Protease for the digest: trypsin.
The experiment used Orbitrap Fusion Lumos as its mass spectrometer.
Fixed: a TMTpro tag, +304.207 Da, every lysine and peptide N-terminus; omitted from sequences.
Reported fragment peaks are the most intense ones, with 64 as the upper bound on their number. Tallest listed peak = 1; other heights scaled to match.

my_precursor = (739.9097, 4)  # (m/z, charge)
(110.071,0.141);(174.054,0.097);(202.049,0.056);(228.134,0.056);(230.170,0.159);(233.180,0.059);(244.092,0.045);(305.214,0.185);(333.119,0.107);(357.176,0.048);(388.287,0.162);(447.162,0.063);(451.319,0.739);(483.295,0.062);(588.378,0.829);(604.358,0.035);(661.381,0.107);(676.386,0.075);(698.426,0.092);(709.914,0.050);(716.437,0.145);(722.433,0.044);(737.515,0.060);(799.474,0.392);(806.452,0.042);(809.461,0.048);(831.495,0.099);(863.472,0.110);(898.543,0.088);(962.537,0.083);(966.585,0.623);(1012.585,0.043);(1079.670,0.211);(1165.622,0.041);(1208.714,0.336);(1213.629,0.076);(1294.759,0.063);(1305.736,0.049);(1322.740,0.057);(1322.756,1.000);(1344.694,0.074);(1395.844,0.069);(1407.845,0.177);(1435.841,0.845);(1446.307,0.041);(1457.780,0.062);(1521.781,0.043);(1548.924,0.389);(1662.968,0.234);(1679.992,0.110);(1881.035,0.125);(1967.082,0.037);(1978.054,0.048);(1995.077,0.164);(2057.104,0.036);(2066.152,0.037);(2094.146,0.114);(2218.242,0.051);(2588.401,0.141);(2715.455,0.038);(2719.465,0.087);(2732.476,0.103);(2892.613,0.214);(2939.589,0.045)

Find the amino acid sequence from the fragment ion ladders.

Precursor m/z 739.9097, charge 4+, neutral mass 2955.610 Da.

From a start of water plus a proton (19.018), the y ions read from the C-terminal end:
y1 451.319: +432.301 = K(+304.21)
y2 588.378: +137.059 = H
y3 716.437: +128.059 = Q
y4 863.472: +147.035 = M(+15.99)
y5 962.537: +99.065 = V
y(n) 1521.781: +559.244 = a gap of unknown composition
Whole peptide (MH+) minus the last y ion: 1434.84 = a gap of unknown composition

b-ion ladder, read starting at the N-terminus, from a single proton (1.007):
b1 737.515: +736.508 = K(+304.21) with the terminal +304.21
b3 966.585: +229.070 = perhaps D + N (order unknown)
b4 1079.670: +113.085 = L/I
b5 1208.714: +129.044 = E
b6 1322.756: +114.042 = N
b7 1435.841: +113.085 = L/I
b8 1548.924: +113.083 = L/I
b9 1662.968: +114.044 = N
b(n) 1881.035: +218.067 = perhaps A + M(+15.99), or M + S (order unknown)
b(n) 1995.077: +114.042 = N
b(n) 2094.146: +99.069 = V

The steps fix K<229.070>LENLLN<218.067>NVM[Oxidation]QHK, where a mass stands for residues that they leave open. L stands for leucine or isoleucine, which have the same mass.

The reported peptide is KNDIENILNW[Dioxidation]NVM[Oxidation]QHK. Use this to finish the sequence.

ND accounts for the 229.070 gap (calc. 229.070).
W[Dioxidation] accounts for the 218.067 gap (calc. 218.069).
Whole peptide: calculated 2955.606 Da, measured 2955.610.

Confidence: 90%
Peaks accounted for: H immonium at 110.071 | internal-NI at 228.134 | internal-EN at 244.092 | tag ion at 305.214 | internal-NW[Dioxidation] at 333.119 | internal-IEN at 357.176 | internal-NW[Dioxidation]N at 447.162 | y1 at 451.319 | y2 at 588.378 | y3-H2O at 698.426 | b7-NH3^2 at 709.914 | y3 at 716.437 | b1 at 737.515 | y4-CH4SO at 799.474 | y4 at 863.472 | y5-CH4SO at 898.543 | y5 at 962.537 | b3 at 966.585 | y6-CH4SO at 1012.585 | b4 at 1079.670 | b5 at 1208.714 | a6 at 1294.759 | b6-NH3 at 1305.736 | b6 at 1322.756 | y8-CH4SO at 1344.694 | a7 at 1407.845 | b7 at 1435.841 | y9-CH4SO at 1457.780 | y9 at 1521.781 | b8 at 1548.924 | b9 at 1662.968 | b10 at 1881.035 | a11 at 1967.082 | b11-NH3 at 1978.054 | b11 at 1995.077 | a12 at 2066.152 | b12 at 2094.146